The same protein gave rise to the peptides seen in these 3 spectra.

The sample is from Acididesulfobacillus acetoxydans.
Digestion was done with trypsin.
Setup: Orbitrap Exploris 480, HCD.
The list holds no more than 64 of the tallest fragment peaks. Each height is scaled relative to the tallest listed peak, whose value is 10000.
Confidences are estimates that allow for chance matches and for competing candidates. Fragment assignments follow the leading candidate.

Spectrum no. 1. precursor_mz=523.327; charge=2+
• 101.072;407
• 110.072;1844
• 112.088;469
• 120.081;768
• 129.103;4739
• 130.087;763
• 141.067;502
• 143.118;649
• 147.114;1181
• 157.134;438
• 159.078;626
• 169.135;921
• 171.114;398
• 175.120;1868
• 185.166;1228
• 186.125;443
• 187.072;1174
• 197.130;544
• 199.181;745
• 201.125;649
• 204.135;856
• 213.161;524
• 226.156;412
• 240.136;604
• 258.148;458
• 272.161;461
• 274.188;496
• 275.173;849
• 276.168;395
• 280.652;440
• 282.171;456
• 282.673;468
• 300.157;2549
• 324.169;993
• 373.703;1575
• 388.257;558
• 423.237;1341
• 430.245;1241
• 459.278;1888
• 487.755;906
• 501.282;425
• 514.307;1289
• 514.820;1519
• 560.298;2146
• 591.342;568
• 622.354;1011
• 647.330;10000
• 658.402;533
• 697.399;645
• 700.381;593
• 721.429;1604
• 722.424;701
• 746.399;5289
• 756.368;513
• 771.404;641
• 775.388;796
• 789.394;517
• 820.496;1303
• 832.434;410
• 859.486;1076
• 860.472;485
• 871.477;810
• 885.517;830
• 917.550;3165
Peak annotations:
  147.11 y1
  204.14 y2
  275.17 y3
  388.26 y4
  276.17 y5^2
  622.35 y6
  721.43 y7
  820.50 y8
  917.55 y9
  459.28 y9^2
  226.16 b2
  658.40 b6
  129.10 y1-18
  130.09 y1-17
  186.13 y2-18
  258.15 y3-17
  514.82 precursor-17^2
First choice: KPVVAYLAGK, secure
Probable co-eluting peptide: ADIVSHFTR/2 at m/z 523.28, with y1 175.12, b2 187.07, b3 300.16, y3 423.24, y4 560.30, y5 647.33, y6 746.40, y7 859.49

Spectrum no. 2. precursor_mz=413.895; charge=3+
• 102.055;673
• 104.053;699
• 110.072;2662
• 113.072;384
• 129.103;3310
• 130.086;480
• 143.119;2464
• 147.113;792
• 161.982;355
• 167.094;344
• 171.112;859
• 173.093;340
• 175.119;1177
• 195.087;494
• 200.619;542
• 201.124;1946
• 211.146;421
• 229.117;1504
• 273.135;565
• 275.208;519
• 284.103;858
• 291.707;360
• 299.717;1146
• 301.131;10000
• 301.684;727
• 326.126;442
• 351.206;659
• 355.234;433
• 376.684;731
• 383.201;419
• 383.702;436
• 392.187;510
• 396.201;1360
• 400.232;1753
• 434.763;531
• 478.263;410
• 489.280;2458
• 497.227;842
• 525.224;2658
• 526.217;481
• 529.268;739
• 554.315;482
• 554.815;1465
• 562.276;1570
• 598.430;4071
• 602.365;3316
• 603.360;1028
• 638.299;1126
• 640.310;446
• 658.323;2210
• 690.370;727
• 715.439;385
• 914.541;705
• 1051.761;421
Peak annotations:
  147.11 y1
  489.28 y4
  602.37 y5
  301.68 y5^2
  715.44 y6
  914.54 y9
  351.21 y10^3
  554.82 y11^2
  326.13 b3
  525.22 b6
  638.30 b7
  129.10 y1-18
  130.09 y1-17
  497.23 a6
  355.23 GAII internal
  102.06 immonium E
  104.05 immonium M
  110.07 immonium H
First choice: MGHAGAIIERGK, secure

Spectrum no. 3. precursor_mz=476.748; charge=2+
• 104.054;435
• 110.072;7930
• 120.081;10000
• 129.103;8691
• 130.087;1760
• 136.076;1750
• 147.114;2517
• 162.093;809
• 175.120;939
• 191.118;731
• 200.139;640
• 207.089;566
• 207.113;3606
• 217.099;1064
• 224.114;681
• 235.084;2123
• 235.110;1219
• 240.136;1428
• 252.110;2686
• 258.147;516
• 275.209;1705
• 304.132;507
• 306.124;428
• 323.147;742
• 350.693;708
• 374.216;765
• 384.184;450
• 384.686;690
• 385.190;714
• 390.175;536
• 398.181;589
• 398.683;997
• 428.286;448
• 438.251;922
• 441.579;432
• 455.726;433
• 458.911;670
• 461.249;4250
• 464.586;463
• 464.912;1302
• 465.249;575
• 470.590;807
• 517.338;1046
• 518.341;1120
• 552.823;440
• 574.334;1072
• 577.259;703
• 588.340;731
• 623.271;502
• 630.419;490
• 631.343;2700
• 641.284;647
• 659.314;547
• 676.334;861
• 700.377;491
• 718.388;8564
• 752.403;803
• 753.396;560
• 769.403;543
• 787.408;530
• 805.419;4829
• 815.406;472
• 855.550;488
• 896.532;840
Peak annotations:
  175.12 y1
  374.22 y3
  461.25 y4
  574.33 y5
  718.39 y7
  805.42 y8
  235.11 b2
  700.38 y7-18
  350.69 y7-18^2
  787.41 y8-18
  217.10 b2-18
  304.13 b3-18
  207.11 a2
  240.14 SGL-18 internal
  258.15 SGL internal
  120.08 immonium F
First choice: FSSGLSAQR, secure

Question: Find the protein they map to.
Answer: Succinate--CoA ligase [ADP-forming] subunit alpha (sucD, A0A8S0VX09).

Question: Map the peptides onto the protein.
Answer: KPVVAYLAGK (227-236), MGHAGAIIERGK (244-255), FSSGLSAQR (298-306).

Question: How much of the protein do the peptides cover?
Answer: The covered part amounts to 31 of 309 residues (10%).